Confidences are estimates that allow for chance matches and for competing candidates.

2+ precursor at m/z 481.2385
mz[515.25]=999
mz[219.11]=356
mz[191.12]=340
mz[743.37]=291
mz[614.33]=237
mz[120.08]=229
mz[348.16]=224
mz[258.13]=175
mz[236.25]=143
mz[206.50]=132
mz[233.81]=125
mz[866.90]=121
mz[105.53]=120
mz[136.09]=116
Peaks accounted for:
- 515.25: y(5)+
- 258.13: y(5)++
- 614.33: y(6)+ +V
- 743.37: y(7)+ +E
- 219.11: b(2)+ +AF
- 191.12: a(2)+
- 120.08: imm(F)
Proposed sequence: AFEVPEGGR
Chance of being right: 0.90
Next best: none
Modifications: none
Elemental formula: C42H64N12O14
Calculated mass: 960.4665 Da
Explained intensity: 73%
Bond coverage: 3 of 8
Source protein: DNA gyrase subunit A (gyrA, A0A4P9C9J7)
Species: Eubacterium maltosivorans

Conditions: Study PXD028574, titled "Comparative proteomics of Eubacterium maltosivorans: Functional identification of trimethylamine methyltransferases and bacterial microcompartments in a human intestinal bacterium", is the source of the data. Biological source: Eubacterium maltosivorans. The sample: material: cells; medium: basal medium with 2.5 g/L peptone and 2.5 g/L yeast extract; treatment: betaine; dose: 20 mM; time: late exponential phase. Proteins were cut into peptides with trypsin. Spectra from Orbitrap Exploris 480, fragmentation method HCD.